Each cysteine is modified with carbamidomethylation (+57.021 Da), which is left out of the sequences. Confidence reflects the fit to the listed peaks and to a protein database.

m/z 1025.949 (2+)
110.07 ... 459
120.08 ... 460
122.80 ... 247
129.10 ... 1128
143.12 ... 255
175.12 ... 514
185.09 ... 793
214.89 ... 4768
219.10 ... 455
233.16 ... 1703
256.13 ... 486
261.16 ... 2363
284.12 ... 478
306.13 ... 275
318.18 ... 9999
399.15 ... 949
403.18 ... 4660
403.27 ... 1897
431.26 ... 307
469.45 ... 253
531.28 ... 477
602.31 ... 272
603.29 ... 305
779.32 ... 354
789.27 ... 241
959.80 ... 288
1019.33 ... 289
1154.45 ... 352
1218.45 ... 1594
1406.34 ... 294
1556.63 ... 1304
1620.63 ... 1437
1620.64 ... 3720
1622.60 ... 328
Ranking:
1) IFGLPGEDQM[Oxidation]DDDAKPSAE | 0.90
Mods: oxidation on M10
Elemental formula: C86H131N21O35S
Theoretical neutral mass: 2049.8837 Da
Bonds covered: 8 of 18
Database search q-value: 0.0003
Protein: Pre-mRNA-processing factor 19 (LOC100829617, I1I4J3)
Location: 509-527
Protein's organism: Brachypodium distachyon
Fragment annotation: 120.08 F immonium; 185.09 int. PS; 219.10 y_2; 233.16 a_2; 256.13 int. PSA; 261.16 b_2; 284.12 int. PGE; 306.13 y_3; 318.18 b_3; 399.15 int. PGED; 403.18 y_4; 403.27 a_4; 431.26 b_4; 531.28 y_5; 602.31 y_6; 1556.63 y_15-CH4SO; 1620.63 y_15

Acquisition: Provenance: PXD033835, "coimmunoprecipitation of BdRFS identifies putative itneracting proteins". Species sampled: Brachypodium distachyon. Protease for the digest: trypsin. Acquired on Q Exactive HF. The software merged each recognised isotope cluster into one peak at charge 1.